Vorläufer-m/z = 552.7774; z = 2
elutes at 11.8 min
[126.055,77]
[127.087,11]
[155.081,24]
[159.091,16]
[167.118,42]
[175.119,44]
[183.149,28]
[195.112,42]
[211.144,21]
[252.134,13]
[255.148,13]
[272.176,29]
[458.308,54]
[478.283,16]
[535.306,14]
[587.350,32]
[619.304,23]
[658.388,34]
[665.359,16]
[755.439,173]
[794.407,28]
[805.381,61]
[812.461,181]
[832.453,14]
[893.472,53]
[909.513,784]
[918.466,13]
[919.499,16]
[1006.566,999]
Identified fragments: {"imm. W": 159.091, "y1": 175.119, "a2": 272.176, "y5": 619.304, "y6": 805.381, "y7": 918.466}
Candidate sequences:
- WLWSEVER (confidence 0.90)
Modifications: none
Formula: C52H73N13O14
Mass error: +0.2 ppm
Intensity explained: 6%
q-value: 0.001
Measured neutral mass: 1103.540 Da
Stretches of unproven order: S4-E7

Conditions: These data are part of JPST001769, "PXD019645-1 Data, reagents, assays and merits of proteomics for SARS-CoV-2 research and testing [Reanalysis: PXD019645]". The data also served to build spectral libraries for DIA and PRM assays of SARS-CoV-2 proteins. For digestion, trypsin was used. These spectra were measured on Orbitrap Fusion Lumos.